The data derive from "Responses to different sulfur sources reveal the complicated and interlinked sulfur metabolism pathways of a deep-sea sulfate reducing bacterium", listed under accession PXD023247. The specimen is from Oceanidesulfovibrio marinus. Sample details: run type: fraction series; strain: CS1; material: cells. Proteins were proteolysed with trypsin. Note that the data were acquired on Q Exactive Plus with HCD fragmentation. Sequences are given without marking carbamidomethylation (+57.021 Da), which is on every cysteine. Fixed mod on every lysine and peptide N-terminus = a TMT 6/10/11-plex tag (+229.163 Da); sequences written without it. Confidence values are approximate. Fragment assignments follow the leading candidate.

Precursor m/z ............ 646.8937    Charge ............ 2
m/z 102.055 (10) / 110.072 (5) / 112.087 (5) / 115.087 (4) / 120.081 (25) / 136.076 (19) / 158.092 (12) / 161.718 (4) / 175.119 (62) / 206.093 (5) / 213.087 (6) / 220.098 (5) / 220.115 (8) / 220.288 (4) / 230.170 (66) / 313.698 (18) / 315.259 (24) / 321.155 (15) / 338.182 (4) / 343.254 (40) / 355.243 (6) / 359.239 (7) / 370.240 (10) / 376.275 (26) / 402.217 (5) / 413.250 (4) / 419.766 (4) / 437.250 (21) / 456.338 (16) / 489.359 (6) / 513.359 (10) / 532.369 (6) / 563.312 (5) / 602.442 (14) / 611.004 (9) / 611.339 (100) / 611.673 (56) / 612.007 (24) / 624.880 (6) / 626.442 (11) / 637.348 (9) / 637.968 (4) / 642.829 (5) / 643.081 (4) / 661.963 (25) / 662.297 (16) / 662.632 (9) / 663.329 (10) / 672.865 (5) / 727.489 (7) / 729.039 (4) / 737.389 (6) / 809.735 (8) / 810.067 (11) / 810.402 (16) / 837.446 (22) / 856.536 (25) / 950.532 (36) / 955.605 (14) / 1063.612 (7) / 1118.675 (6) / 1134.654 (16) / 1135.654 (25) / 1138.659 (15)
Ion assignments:
mz,ion
175.12,y_1
338.18,y_2
437.25,y_3
837.45,y_7
950.53,y_8
343.25,b_1
456.34,b_2
513.36,b_3
626.44,b_4
727.49,b_5
856.54,b_6
955.61,b_7
1118.68,b_8
158.09,y_1-NH3
321.16,y_2-NH3
315.26,a_1
102.06,Imm-E
112.09,Imm-R-NH3
136.08,Imm-Y
230.17,intact tag
Interpretation: ILGITEVYR
Reliability: confident, 99%
Close rivals: none
PTMs: only the fixed ones
Chemical formula: C57[13C]4H102N13[15N]O16
Share of listed intensity explained: 43%
Bond coverage: 8 of 8
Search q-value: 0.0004
From protein: Histidinol dehydrogenase (hisD, A0ABX6NEK1)
Residues: 186-194
Protein's organism: Oceanidesulfovibrio marinus
Observed mass: 1291.773 Da
Order taken from the database: none